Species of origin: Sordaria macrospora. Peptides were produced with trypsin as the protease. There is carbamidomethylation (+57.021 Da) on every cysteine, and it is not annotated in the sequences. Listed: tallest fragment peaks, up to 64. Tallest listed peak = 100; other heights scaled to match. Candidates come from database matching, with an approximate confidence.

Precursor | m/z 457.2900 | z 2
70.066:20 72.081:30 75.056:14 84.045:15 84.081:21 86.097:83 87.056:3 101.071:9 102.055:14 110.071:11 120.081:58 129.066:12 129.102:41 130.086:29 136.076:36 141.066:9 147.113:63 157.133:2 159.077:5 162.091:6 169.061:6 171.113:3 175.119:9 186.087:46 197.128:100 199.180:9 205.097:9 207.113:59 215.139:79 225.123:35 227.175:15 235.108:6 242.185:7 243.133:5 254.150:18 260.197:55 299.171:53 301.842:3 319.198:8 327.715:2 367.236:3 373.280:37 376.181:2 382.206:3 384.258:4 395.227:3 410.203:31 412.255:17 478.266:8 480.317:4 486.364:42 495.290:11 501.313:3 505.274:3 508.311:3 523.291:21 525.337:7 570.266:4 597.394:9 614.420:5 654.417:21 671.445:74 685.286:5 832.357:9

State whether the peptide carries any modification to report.
No.

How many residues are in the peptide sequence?
Length: 8 residues.

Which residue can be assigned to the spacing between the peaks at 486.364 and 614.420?
gap=128.056; residue=glutamine (Q); residue mass=128.059

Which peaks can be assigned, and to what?
147.113 y1; 260.197 y2; 373.280 y3; 486.364 y4; 614.420 y5; 671.445 y6; 243.133 b2; 129.102 y1-H2O; 130.086 y1-NH3; 242.185 y2-H2O; 597.394 y5-NH3; 654.417 y6-NH3; 327.715 y6-NH3++; 384.258 y7-NH3++; 225.123 b2-H2O; 410.203 b4-H2O; 523.291 b5-H2O; 102.055 a1; 215.139 a2; 171.113 internal LG; 186.087 internal GQ; 199.180 internal IL-CO; 227.175 internal IL; 299.171 internal LGQ; 412.255 internal LGQI; 84.045 immonium E-H2O; 84.081 immonium K-NH3; 86.097 immonium L/I; 101.071 immonium Q

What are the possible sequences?
ELGQILLK
Confidence in the match: confident, 99%

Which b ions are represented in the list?
b2.

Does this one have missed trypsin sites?
No.

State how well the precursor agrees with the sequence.
Referenced to the computed m/z of 457.2895, the error is +1.1 ppm.

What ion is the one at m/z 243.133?
m/z 243.133 corresponds to b2, i.e. the first 2 residues (EL), charge 1+.